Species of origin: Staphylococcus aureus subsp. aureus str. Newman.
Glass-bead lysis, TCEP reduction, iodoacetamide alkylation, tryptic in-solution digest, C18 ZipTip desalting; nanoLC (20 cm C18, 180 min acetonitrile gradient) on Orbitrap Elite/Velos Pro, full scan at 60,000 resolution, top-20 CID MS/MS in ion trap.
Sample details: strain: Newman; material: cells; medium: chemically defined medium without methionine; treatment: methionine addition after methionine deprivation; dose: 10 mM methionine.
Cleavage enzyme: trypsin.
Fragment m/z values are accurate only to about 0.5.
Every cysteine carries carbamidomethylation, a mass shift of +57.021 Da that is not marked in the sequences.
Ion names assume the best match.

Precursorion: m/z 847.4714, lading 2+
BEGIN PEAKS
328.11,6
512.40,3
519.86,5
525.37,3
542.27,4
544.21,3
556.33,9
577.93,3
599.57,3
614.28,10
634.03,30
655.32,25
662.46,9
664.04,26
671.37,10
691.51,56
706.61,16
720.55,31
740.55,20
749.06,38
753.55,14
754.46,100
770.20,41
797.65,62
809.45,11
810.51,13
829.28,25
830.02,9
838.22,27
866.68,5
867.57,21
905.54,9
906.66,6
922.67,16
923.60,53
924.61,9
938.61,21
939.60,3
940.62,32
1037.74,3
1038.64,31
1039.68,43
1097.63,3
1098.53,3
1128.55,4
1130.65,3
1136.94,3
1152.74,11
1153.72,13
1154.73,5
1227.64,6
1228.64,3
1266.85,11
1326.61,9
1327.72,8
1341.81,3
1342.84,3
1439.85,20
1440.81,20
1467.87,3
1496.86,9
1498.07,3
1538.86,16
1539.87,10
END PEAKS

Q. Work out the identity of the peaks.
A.
525.37,b5-NH3
542.27,b5
544.21,y4
634.03,y11++
655.32,b6
754.46,y6
809.45,b8-H2O
810.51,b8-NH3
867.57,y7
922.67,b9-H2O
923.60,b9-NH3
924.61,b9-NH3 isotope
938.61,y8
939.60,y8 isotope
940.62,b9
1037.74,b10
1039.68,y9
1152.74,y10
1266.85,y11
1467.87,y13

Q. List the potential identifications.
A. IINSNLTAIPITEER[Label:13C(6)15N(4)]
Match confidence: 99%
Alternatives: nothing close

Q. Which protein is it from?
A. LysR family regulatory protein (NWMN_0035, A0A0H3KD85), residues 151 to 165.

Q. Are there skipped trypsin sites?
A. No missed sites.

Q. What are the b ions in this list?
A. b5, b6, b9 and b10.

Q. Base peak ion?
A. Peak at m/z 754.46, assigned y6: the last 6 residues (PITEER), charge 1+.